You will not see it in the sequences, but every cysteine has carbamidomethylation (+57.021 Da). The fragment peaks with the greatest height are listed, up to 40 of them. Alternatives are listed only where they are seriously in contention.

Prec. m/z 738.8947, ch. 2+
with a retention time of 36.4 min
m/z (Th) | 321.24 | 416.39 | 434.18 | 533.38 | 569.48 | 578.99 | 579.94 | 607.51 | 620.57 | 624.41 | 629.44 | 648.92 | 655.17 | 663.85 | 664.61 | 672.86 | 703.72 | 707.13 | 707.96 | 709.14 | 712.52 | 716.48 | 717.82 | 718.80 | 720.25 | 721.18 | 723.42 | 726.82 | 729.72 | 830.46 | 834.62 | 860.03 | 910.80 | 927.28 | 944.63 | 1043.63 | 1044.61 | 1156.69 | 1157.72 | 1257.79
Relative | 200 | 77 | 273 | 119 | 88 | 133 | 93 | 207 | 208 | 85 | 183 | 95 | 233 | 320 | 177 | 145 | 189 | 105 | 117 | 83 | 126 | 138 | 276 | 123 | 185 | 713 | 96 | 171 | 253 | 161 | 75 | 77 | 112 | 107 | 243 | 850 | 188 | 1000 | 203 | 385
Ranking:
1) AVIERFNNVLTSN [99%]
Modified residues: none | Theoretical neutral mass: 1475.7732 Da | Backbone bonds with an ion: 8 of 12 | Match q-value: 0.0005 | Taxon: Bacillus subtilis | Measured neutral mass: 1475.775 Da | Residues the ladder does not order: V2-R5, S12-N13
Peak assignments:
321.24 → y3
434.18 → y4
533.38 → y5
703.72 → y12 2+
569.48 → b5
716.48 → b6
830.46 → b7
944.63 → b8
1043.63 → b9
1156.69 → b10
578.99 → b10 2+
1257.79 → b11
416.39 → y4-H2O
629.44 → b11 2+ or y6-H2O
1044.61 → b9 isotope
1157.72 → b10 isotope

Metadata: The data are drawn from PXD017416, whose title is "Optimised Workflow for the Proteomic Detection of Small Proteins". The specimen is from Bacillus subtilis subsp. subtilis str. 168. Experimental condition: strain: 168 trp+; material: cells (intracellular proteins); extract: Lys-C digest; method: LTQ Orbitrap Elite, CID. Fragmentation = CID. Fragments were measured at unit resolution, so match them within 0.5 m/z.